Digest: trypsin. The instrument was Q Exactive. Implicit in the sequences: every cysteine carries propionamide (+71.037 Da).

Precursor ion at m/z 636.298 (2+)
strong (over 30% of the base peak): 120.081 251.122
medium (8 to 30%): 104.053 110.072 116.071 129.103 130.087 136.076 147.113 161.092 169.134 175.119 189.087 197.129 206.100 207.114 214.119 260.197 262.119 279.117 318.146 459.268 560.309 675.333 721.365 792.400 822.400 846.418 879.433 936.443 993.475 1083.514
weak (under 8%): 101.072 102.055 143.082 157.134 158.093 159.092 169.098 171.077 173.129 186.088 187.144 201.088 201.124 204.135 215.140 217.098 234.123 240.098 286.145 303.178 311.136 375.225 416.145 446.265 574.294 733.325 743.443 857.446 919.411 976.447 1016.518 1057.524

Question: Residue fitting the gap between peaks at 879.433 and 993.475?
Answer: It works out to 114.042, which fits asparagine (N) (residue mass 114.043).

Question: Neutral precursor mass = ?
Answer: Using (m/z − 1.00728) × 2, the mass is 1270.581 Da.

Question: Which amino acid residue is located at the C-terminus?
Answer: Arginine, R.

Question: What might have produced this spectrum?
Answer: MFNSAFDGVGAR
Posterior probability: 0.99
Could also be: none in contention

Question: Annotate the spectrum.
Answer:
mz,ion
104.053,imm. M
120.081,imm. F
158.093,y1-NH3
175.119,y1
214.119,int. GVG
251.122,a2
279.117,b2
303.178,y3
459.268,y5
574.294,y6
721.365,y7
792.400,y8
879.433,y9
976.447,y10-NH3
993.475,y10